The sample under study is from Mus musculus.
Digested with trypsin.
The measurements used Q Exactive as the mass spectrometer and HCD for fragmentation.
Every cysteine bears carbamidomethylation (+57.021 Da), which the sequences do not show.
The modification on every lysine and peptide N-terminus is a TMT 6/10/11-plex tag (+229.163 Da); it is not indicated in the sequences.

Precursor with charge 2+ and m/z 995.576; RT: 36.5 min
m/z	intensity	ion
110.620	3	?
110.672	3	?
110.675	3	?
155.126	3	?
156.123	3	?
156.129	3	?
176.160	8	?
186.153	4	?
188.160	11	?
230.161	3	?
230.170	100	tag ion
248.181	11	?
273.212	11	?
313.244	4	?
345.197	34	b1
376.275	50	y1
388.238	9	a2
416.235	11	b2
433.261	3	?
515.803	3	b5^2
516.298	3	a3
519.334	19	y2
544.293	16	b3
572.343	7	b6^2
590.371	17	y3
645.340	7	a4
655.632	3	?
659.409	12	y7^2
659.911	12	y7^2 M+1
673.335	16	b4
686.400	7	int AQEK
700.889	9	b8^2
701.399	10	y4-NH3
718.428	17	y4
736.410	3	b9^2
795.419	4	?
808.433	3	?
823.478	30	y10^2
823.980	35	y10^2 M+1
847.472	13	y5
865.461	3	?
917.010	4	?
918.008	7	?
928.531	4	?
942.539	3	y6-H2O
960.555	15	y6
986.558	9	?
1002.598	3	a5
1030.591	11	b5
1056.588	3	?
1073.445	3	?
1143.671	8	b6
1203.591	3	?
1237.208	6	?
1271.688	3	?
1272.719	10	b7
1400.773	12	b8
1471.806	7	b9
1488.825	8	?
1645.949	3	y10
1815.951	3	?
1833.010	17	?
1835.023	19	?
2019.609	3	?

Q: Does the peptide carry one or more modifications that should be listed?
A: Yes, this peptide carries methylation on E10.

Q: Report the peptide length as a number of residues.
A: Length: 11 residues.

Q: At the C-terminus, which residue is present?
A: The residue is lysine (K).

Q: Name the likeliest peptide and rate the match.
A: DAQEKLEQAE(me)K
Estimated confidence: 90%

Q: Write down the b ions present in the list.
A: b1, b2, b3, b4, b5, b6, b7, b8 and b9.

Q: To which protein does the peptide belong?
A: Tropomyosin beta chain (Tpm2, P58774), residues 66 to 76.

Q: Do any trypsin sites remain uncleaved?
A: Uncut after K5; total 1.

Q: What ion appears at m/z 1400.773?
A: m/z 1400.773 is identified as b8, representing the first 8 residues (DAQEKLEQ), charge 1+.